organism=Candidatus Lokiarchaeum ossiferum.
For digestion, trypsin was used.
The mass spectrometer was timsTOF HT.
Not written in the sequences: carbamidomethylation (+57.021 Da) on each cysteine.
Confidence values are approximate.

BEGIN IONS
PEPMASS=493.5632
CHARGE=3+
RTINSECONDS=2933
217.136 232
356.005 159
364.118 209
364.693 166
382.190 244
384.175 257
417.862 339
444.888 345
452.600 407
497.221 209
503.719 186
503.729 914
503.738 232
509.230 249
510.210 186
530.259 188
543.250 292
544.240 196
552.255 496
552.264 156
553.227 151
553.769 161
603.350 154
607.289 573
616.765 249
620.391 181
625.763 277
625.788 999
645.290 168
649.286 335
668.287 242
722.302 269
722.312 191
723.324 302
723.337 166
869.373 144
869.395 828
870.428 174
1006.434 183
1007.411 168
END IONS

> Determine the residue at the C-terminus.
It is arginine (R).

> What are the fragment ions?
382.19 (FPH internal) | 503.73 (y8^2) | 543.25 (y9-18^2) | 552.26 (y9^2) | 607.29 (y5) | 625.79 (y10^2) | 722.31 (y6) | 869.40 (y7) | 1006.43 (y8)

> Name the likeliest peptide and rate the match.
DLFPHFDNGNFR (confidence 99%)

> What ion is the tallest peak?
m/z 625.788 represents y10^2, namely the last 10 residues (FPHFDNGNFR), charge 2+.

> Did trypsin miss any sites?
Count: 0.

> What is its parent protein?
Transcription termination factor FttA (fttA, A0ABY6HV29), residues 218 to 229.

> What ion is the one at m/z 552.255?
mz=552.255; ion=y9^2; description=the last 9 residues (PHFDNGNFR), charge 2+